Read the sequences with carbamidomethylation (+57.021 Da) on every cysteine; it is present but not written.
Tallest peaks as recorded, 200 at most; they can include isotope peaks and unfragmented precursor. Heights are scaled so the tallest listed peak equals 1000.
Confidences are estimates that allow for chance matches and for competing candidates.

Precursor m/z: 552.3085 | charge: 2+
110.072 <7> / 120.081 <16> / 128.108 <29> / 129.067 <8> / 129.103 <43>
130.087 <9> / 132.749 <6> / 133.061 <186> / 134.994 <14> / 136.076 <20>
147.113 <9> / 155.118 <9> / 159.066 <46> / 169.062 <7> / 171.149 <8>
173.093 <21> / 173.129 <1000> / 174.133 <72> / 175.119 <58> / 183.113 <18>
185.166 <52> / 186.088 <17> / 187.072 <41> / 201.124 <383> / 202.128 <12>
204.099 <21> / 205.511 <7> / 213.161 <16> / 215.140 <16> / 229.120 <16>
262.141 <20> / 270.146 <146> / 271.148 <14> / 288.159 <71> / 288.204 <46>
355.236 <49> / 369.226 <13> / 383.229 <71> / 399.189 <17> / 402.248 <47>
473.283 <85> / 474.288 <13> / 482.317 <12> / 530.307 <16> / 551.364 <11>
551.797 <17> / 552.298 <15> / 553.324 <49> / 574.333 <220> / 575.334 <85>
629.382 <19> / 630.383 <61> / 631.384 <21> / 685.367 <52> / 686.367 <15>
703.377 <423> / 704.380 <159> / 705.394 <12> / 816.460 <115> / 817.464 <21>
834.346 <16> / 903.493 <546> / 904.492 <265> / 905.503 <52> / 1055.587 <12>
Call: SISIETANLR (99%)
Molecular formula: C46H82N14O17; Precursor mass error: +3.8 ppm; Explained intensity: 81%; Cleavages seen: 8 of 9; From protein: Mediator of RNA polymerase II transcription subunit 12-like protein (MED12L, Q86YW9); Protein positions: 1231-1240; Protein's organism: Homo sapiens; Neutral mass: 1102.602 Da; Residues whose order the peaks leave open: S1-I2
Peak annotations: 173.093 = internal TA, 173.129 = a2, 174.133 = a2 isotope, 175.119 = y1, 183.113 = b2-H2O, 186.088 = internal AN, 201.124 = b2, 202.128 = b2 isotope, 270.146 = b3-H2O, 271.148 = b3-H2O isotope, 288.159 = b3, 288.204 = y2, 383.229 = b4-H2O, 402.248 = y3, 473.283 = y4, 474.288 = y4 isotope, 574.333 = y5, 575.334 = y5 isotope, 685.367 = y6-H2O, 686.367 = y6-H2O isotope, 703.377 = y6, 704.380 = y6 isotope, 816.460 = y7, 817.464 = y7 isotope, 903.493 = y8, 904.492 = y8 isotope, 905.503 = y8 2nd isotope

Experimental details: The specimen is from Homo sapiens. Digest: trypsin. The peptide ions were fragmented by HCD.